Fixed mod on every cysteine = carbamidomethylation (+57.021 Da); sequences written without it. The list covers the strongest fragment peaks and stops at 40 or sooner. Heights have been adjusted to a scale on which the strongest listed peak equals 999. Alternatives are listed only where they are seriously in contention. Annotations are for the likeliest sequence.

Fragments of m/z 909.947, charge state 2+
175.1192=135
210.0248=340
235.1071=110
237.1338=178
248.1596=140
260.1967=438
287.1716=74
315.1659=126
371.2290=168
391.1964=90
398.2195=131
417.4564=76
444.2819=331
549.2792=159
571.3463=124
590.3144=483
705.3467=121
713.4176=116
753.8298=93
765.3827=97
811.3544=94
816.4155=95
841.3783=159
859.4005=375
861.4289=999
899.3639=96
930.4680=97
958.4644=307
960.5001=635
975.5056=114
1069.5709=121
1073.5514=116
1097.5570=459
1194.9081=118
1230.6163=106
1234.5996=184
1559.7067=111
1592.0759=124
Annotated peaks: 861.43 -> y8, 960.50 -> y9, 590.31 -> y5, 1097.56 -> y10, 260.20 -> y2, 859.40 -> b8, 958.46 -> b9, 237.13 -> internal HV, 371.23 -> y3-H2O, 549.28 -> y10++, 841.38 -> b8-H2O, 398.22 -> internal FLH, 705.35 -> y6, 1559.71 -> b15, 765.38 -> y14++, 930.47 -> a9
First choice: TSTGN(+0.98)FLHVGVDSNELK
Match confidence: likely

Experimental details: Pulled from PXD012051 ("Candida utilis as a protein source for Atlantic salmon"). The sample was obtained from Salmo salar. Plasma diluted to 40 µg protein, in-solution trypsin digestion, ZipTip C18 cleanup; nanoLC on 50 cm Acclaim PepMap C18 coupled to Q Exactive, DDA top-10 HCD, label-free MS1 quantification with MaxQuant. Conditions of this sample: material: blood plasma. Proteolytic enzyme: trypsin. Note that the instrument was Q Exactive.